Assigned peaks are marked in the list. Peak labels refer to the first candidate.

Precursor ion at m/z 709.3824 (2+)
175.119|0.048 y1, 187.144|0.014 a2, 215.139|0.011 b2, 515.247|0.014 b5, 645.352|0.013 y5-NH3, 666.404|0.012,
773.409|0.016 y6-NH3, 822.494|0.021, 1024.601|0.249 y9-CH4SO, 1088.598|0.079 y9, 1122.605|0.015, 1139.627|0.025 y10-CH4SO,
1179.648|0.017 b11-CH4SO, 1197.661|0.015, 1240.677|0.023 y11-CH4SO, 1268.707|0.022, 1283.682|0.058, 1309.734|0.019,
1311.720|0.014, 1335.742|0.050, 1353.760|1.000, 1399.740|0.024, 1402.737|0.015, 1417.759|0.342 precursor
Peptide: LTDGQIQAM(+15.99)LRR
Confidence in the match: fairly high, 90%
Modifications: oxidation on M9
Molecular formula: C58H104N20O19S
Monoisotopic mass: 1416.7507 Da
Intensity explained: 40%
Backbone bonds with an ion: 4 of 11
From protein: Acetyl-CoA carboxylase 1 (ACACA, Q13085)
Position in protein: 2239-2250
Precursor neutral mass: 1416.750 Da
Order taken from the database: L1-T2, G4-Q5, I6-R11

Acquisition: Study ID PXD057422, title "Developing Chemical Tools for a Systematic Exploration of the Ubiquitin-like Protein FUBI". The sample derives from Homo sapiens. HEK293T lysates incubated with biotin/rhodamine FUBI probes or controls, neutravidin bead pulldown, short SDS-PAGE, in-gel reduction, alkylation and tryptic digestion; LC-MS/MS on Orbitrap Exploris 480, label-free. Recorded for this sample: strain: HEK293T; material: cell lysate pulldown; extract: neutravidin affinity pulldown. The protein sample was treated with trypsin for digestion. For these measurements the instrument was Orbitrap Exploris 480. Multiply charged fragments may be listed at their singly charged m/z, since the data were charge-deconvoluted.